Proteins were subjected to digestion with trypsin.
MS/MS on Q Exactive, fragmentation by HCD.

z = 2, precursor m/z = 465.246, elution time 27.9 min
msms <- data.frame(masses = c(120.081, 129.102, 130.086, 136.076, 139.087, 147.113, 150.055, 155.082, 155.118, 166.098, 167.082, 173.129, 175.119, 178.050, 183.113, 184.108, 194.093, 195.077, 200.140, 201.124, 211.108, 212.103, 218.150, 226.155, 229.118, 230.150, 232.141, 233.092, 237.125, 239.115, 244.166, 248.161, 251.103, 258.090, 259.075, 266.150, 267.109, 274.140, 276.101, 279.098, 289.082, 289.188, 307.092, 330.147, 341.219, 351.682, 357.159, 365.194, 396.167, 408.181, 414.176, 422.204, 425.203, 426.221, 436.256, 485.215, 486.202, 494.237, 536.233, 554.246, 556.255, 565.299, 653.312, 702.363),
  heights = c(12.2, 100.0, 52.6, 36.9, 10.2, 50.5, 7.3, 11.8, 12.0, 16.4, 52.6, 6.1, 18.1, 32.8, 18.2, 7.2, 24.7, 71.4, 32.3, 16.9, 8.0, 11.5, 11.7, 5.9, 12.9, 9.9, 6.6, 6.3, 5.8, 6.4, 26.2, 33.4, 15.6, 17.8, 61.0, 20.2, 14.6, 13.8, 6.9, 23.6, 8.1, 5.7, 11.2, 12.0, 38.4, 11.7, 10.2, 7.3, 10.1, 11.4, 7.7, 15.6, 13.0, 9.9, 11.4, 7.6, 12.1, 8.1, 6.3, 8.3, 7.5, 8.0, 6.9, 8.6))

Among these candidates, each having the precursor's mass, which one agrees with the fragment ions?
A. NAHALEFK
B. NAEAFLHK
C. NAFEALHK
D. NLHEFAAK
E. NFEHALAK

D, NLHEFAAK. The counts of b and y ions that match are 1 for A, 1 for B, 1 for C, 9 for D and 2 for E.

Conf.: high
Peak annotations: 120.081 [imm(F)], 129.102 [y1-18], 130.086 [y1-17], 147.113 [y1], 200.140 [a2], 201.124 [y2-17], 211.108 [b2-17], 218.150 [y2], 289.188 [y3], 351.682 [y6^2], 365.194 [b3], 396.167 [int HEF-18], 414.176 [int HEF], 436.256 [y4], 485.215 [int HEFA], 494.237 [b4], 565.299 [y5], 702.363 [y6]